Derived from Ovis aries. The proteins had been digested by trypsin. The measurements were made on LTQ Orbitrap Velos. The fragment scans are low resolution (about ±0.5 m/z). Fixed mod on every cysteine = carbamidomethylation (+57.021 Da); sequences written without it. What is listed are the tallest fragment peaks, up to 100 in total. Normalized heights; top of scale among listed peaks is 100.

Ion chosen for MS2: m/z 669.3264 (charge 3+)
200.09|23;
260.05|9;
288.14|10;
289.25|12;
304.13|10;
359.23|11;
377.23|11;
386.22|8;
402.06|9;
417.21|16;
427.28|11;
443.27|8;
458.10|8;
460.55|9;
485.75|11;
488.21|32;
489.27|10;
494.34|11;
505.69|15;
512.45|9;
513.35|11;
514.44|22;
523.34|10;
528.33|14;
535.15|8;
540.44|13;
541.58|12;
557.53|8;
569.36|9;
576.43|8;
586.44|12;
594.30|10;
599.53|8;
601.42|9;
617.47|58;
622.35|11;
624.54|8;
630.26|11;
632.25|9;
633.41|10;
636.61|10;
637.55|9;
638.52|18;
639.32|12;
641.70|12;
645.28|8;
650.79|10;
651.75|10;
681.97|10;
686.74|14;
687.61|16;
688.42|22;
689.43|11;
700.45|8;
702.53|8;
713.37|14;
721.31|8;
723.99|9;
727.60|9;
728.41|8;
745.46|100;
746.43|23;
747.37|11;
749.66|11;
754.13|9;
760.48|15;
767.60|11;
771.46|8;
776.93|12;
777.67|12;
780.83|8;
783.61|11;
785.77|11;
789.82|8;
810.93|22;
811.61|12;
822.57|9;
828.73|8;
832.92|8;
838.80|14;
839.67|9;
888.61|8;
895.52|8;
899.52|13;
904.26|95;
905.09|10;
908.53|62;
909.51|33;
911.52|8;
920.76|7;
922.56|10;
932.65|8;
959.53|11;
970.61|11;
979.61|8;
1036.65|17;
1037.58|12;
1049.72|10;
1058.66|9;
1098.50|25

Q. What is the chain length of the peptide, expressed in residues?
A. 20 residues long.

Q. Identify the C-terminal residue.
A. Arginine (R).

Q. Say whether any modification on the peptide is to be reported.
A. Negative.

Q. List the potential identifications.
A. AAWDKVGGNAGAYGAEALER (prob. 0.99)

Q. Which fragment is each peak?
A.
mz,ion
745.46,y7
908.53,y8
617.47,y5
909.51,y8 13C
488.21,y4
1098.50,b12
746.43,y7 13C
688.42,y6
514.44,b11^2
1036.65,y10
417.21,y3
899.52,b9
1037.58,y10 13C
970.61,b10
689.43,y6 13C
485.75,b10^2
304.13,y2
489.27,y4 13C
932.65,y18^2
700.45,a7
599.53,y5-H2O
979.61,y9

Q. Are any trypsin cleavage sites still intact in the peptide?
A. Count: 1. Location: after K5.